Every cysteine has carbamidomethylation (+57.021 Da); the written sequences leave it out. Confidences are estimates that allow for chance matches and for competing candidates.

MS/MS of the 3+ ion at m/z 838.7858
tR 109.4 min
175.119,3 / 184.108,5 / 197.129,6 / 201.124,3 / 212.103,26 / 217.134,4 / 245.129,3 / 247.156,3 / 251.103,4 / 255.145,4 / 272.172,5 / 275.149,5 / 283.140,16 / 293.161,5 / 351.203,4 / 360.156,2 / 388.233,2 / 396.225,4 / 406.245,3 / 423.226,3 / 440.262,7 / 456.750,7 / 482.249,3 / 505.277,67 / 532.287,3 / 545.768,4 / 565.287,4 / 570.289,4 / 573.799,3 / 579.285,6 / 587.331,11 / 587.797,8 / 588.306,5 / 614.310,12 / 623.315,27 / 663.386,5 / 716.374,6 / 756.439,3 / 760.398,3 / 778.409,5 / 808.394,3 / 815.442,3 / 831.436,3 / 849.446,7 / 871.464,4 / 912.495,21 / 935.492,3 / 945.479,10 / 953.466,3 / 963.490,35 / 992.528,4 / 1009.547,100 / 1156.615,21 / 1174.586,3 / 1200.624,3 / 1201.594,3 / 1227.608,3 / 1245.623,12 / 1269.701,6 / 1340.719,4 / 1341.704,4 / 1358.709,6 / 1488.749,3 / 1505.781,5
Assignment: [Acetyl]-LHLSGIDANPNALFPPVEFPAPR, 85%
Elemental formula: C117H176N30O32
Calculated monoisotopic mass: 2513.3067 Da
Matched intensity: 90%
Bonds covered: 17 of 22
From protein: Fatty acid synthase (FASN, P49327)
Residues: 803-825
Precursor neutral mass: 2513.336 Da
Order taken from the database: L1-H2, S4-I6, P10-N11, P20-A21
Peaks accounted for:
175.119: y1
184.108: NP-CO internal
197.129: PV internal
201.124: LS internal
212.103: NP internal
217.134: FP-CO internal
245.129: FP internal
255.145: y2-NH3
272.172: y2
275.149: b2-H2O
283.140: ANP internal
293.161: b2
388.233: b3-H2O
396.225: PNAL internal
406.245: b3
423.226: PPVE internal
440.262: y4
456.750: y8^2
482.249: b9^2
505.277: y9^2
532.287: b5-H2O
570.289: PPVEF internal
579.285: b11-NH3^2
587.331: y5
587.797: b11^2
614.310: b12-H2O^2
623.315: b12^2
663.386: b6
716.374: y6
760.398: b7-H2O
778.409: b7
815.442: y7
831.436: b8-H2O
849.446: b8
912.495: y8
935.492: a9
945.479: b9-H2O
963.490: b9
992.528: y9-NH3
1009.547: y9
1156.615: y10
1174.586: b11
1227.608: b12-H2O
1245.623: b12
1269.701: y11
1358.709: b13
1488.749: b14-NH3
1505.781: b14

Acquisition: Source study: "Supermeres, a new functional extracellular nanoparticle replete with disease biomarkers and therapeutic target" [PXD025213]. The sample was obtained from Homo sapiens. Proteins were cut into peptides with trypsin. Mass spectrometer: Q Exactive Plus. Fragmentation method: HCD.